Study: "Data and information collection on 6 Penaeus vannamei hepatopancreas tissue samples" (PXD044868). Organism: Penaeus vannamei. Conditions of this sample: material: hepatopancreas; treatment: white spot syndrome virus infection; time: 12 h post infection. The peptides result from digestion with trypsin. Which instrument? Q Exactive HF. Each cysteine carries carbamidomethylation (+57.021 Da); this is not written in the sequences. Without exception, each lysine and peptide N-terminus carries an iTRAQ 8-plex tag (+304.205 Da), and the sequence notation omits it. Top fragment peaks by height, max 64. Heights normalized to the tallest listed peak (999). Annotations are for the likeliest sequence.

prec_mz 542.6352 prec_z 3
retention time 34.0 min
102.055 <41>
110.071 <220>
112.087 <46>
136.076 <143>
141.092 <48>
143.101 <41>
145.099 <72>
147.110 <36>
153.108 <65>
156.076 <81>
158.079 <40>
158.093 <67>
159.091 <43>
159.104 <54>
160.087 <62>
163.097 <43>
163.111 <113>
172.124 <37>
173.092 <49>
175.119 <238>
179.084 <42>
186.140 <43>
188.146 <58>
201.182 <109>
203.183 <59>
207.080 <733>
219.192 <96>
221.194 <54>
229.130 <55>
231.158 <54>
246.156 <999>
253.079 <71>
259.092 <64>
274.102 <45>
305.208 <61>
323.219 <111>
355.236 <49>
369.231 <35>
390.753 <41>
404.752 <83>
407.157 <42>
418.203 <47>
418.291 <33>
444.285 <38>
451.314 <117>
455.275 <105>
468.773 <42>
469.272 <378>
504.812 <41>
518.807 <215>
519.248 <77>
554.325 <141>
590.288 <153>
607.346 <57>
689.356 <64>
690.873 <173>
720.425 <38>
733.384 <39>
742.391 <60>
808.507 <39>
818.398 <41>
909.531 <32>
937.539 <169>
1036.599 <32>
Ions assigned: 175.12: y1 +R; 246.16: y2 +A; 418.20: y4 +GD; 519.25: y5 +T; 590.29: y6 +A; 689.36: y7 +V; 818.40: y8 +E; 231.16: b1++ +R; 369.23: b3++ +YL; 404.75: b4++ +A; 937.54: b5 +E; 469.27: b5++; 1036.60: b6 +V; 518.81: b6++; 554.33: b7++ +A; 690.87: b10++ +TGD; 158.09: y1-NH3; 229.13: y2-NH3; 607.35: b2-NH3; 173.09: internal AT; 274.10: internal TGD; 102.06: imm E; 112.09: imm R-NH3; 136.08: imm Y
What it could be:
  RYLAEVATGDAR - 99%
Modifications: only the fixed ones; Molecular formula: C63[13C]7H116N21[15N]O22; Monoisotopic mass: 1624.8840 Da; Error: -0.1 ppm; Intensity explained: 52%; Bond coverage: 9 of 11; From protein: 14-3-3 protein zeta (C7M84_000361, A0A423TWV0); Protein's organism: Penaeus vannamei; Order not shown by the fragments: Y2-L3, G9-D10